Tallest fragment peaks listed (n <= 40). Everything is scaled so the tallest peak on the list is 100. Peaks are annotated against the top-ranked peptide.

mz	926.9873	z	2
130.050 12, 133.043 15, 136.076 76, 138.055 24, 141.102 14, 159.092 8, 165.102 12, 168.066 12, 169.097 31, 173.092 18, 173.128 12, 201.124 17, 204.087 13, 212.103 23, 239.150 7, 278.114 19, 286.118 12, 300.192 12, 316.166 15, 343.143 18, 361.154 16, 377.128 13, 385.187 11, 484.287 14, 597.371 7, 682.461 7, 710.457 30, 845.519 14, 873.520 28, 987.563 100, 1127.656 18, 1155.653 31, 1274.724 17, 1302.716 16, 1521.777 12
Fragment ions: b4 = 484.287, b5 = 597.371, b6 = 710.457, b7 = 873.520, b8 = 987.563, b10 = 1155.653, b11 = 1302.716, y2-H2O = 173.092, b2-NH3 = 239.150, a6 = 682.461, a7 = 845.519, a10 = 1127.656, a11 = 1274.724, int PA-CO = 141.102, int PA = 169.097, int SL-CO = 173.128, int SL = 201.124, int NP = 212.103, int YN = 278.114, int PAF = 316.166, int C[+57.0215]SL-H2O = 343.143, int C[+57.0215]SL = 361.154, C(cam) immonium = 133.043, Y immonium = 136.076
ID: VRVELLYNPAFC[+57.0215]SLAT
Chance of being right: 0.90
PTMs: carbamidomethylation on C12
Theoretical neutral mass: 1851.9553 Da
Error: +2.6 ppm
Cleavages seen: 7 of 15
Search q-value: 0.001
Observed mass: 1851.960 Da
Residues whose order the peaks leave open: V1-E4, P9-A10, C12-T16

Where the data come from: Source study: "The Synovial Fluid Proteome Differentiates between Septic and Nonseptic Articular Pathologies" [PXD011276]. Taxon: Equus caballus. Recorded for this sample: material: synovial fluid; health: osteochondrosis; extract: ProteoMiner low-abundance protein enrichment, on-bead tryptic digest. Proteins were subjected to digestion with trypsin. MS instrument: Q Exactive.